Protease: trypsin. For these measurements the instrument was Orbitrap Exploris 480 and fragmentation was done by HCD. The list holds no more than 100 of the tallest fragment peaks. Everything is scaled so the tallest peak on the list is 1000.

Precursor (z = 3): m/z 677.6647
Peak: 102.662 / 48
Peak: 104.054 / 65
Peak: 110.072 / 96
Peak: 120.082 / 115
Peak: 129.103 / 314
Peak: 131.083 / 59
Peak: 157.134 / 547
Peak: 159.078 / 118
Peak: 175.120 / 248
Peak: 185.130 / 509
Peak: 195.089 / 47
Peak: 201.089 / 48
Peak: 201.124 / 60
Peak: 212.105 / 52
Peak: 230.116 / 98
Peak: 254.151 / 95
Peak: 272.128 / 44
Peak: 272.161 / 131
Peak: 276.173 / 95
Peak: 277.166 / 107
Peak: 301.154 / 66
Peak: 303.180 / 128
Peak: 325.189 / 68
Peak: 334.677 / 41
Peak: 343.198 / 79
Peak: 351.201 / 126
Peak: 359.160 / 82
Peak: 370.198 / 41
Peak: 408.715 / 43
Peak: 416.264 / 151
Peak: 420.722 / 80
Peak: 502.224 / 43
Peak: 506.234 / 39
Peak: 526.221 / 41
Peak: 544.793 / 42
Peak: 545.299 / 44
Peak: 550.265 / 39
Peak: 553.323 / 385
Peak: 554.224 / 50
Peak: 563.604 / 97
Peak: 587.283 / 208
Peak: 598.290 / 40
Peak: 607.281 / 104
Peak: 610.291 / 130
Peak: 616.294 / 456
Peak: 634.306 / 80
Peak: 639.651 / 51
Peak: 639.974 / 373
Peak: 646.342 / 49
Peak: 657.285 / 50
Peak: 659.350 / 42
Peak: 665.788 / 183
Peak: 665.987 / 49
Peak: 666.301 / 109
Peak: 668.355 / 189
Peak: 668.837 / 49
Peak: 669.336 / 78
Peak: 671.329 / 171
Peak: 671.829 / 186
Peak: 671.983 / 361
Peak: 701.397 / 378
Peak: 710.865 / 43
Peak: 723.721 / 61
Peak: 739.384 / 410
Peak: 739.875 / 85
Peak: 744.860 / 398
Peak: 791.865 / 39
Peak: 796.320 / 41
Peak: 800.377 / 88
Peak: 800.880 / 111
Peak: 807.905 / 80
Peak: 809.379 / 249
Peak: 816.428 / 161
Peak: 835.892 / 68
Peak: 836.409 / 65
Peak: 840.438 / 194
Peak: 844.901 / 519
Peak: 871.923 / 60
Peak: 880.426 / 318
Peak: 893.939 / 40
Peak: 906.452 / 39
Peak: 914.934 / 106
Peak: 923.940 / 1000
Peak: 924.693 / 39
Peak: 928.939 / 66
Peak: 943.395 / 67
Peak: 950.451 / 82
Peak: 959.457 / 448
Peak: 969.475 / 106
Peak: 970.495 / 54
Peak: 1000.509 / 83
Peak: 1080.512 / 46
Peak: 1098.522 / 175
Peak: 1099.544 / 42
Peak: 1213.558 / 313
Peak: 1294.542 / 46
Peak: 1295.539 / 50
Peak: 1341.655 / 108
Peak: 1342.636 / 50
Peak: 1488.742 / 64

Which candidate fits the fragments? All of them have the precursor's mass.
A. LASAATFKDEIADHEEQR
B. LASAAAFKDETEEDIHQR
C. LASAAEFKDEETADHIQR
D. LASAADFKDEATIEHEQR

(C)
For the b and y ions, the match counts are 12 for A, 15 for B, 27 for C and 12 for D.

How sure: probable, 90%
Interpreted peaks: 110.072 = Imm-H, 120.082 = Imm-F, 131.083 = internal AS-CO, 157.134 = a2, 159.078 = internal AS, 175.120 = y1, 185.130 = b2, 201.089 = internal AE, 212.105 = internal ASA-H2O, 230.116 = internal ASA, 254.151 = b3-H2O, 272.161 = b3, 276.173 = internal FK, 277.166 = y4²⁺, 301.154 = internal ASAA, 303.180 = y2, 325.189 = b4-H2O, 334.677 = y5²⁺, 343.198 = b4, 359.160 = internal SAAE, 370.198 = y6²⁺, 416.264 = y3, 420.722 = y7²⁺, 553.323 = y4, 587.283 = b11-H2O²⁺, 607.281 = y10²⁺, 616.294 = y16³⁺, 639.974 = y17³⁺, 668.355 = y5, 671.329 = y11²⁺, 671.829 = y11²⁺ isotope, 671.983 = p-NH3³⁺, 739.384 = y6, 744.860 = y12²⁺, 800.377 = y13-H2O²⁺, 800.880 = y13-NH3²⁺, 809.379 = y13²⁺, 835.892 = y14-H2O²⁺, 840.438 = y7, 844.901 = y14²⁺, 871.923 = y15-NH3²⁺, 880.426 = y15²⁺, 914.934 = y16-H2O²⁺, 923.940 = y16²⁺, 928.939 = b17²⁺, 950.451 = y17-H2O²⁺, 959.457 = y17²⁺, 969.475 = y8, 1080.512 = y9-H2O, 1098.522 = y9, 1213.558 = y10, 1341.655 = y11, 1488.742 = y12